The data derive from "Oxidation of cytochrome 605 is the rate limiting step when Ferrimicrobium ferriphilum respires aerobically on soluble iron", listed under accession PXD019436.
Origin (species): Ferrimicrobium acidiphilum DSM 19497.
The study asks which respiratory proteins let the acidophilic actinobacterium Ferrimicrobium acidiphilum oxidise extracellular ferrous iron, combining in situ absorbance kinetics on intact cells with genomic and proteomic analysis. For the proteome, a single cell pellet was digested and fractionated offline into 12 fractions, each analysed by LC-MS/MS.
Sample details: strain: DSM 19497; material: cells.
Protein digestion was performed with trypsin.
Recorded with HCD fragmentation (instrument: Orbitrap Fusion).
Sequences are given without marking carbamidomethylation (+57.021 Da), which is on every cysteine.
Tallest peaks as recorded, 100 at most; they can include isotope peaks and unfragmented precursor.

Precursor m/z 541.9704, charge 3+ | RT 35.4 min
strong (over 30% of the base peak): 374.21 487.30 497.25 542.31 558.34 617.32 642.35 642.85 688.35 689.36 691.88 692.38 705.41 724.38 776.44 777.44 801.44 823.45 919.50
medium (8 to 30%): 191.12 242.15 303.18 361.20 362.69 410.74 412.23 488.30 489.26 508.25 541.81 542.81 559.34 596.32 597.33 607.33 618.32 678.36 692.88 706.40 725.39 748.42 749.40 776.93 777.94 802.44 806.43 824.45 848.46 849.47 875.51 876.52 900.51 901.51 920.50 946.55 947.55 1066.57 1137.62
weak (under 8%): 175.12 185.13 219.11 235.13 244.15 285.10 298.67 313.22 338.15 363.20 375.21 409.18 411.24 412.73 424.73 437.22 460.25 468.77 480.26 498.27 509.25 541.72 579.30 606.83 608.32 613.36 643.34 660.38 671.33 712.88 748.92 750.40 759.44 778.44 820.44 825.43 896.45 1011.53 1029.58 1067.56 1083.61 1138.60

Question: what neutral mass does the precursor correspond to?
1622.889 Da, from (m/z − 1.00728) × 3.

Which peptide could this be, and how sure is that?
AGIVAEHAVAFALAQR
Confidence: 99%

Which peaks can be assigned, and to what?
175.12 [y1] | 303.18 [y2] | 374.21 [y3] | 487.30 [y4] | 244.15 [y4^2] | 558.34 [y5] | 705.41 [y6] | 776.44 [y7] | 875.51 [y8] | 946.55 [y9] | 1083.61 [y10] | 606.83 [y11^2] | 642.35 [y12^2] | 691.88 [y13^2] | 748.42 [y14^2] | 776.93 [y15^2] | 242.15 [b3] | 678.36 [b7] | 749.40 [b8] | 848.46 [b9] | 424.73 [b9^2] | 919.50 [b10] | 460.25 [b10^2] | 1066.57 [b11] | 1137.62 [b12] | 185.13 [AL internal] | 191.12 [AF-CO internal] | 219.11 [AF internal] | 338.15 [AEH internal] | 409.18 [AEHA internal] | 437.22 [VAEH internal] | 375.21 [y3 13C] | 488.30 [y4 13C] | 559.34 [y5 13C] | 642.85 [y12^2 13C] | 692.38 [y13^2 13C] | 692.88 [y13^2 13C2] | 706.40 [y6 13C] | 748.92 [y14^2 13C] | 750.40 [b8 13C] | 777.44 [y15^2 13C] | 777.94 [y15^2 13C2] | 778.44 [y15^2 13C3] | 849.47 [b9 13C] | 876.52 [y8 13C] | 920.50 [b10 13C] | 947.55 [y9 13C] | 1067.56 [b11 13C]
Probably mixed in: HM(+15.99)LVVQVIAQQWR (3+, m/z 541.96): 285.10 [b2] | 361.20 [y2] | 489.26 [y3] | 497.25 [b4] | 596.32 [b5] | 617.32 [y4] | 688.35 [y5] | 724.38 [b6] | 801.44 [y6] | 823.45 [b7] | 900.51 [y7]